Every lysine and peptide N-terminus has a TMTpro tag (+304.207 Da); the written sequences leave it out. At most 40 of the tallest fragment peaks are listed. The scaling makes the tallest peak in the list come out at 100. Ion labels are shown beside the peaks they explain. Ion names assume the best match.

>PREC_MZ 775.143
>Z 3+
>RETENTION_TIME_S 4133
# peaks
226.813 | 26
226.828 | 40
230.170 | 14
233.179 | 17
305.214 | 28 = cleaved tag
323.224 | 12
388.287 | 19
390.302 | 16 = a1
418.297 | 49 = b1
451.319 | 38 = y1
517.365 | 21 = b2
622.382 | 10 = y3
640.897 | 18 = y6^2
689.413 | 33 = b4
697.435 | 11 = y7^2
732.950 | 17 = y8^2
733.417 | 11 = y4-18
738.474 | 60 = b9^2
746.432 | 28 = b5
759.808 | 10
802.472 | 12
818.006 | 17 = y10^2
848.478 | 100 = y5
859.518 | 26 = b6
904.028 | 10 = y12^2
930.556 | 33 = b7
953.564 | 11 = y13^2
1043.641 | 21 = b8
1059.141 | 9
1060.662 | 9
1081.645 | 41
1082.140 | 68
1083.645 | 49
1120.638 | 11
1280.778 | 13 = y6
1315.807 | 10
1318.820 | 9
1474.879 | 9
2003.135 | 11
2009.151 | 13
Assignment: IVGDGIAIKPT[Formyl]GNK 90%
Modifications: formylation on T11
Molecular formula: C86[13C]21H182N20[15N]6O29
Calculated mass: 2322.4093 Da
Matched intensity: 60%
Backbone bonds with an ion: 10 of 13
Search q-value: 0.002
Neutral mass: 2322.407 Da
Order not shown by the fragments: G3-D4, P10-T11, G12-N13

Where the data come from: Protease: trypsin. The spectra were recorded on Orbitrap Fusion Lumos.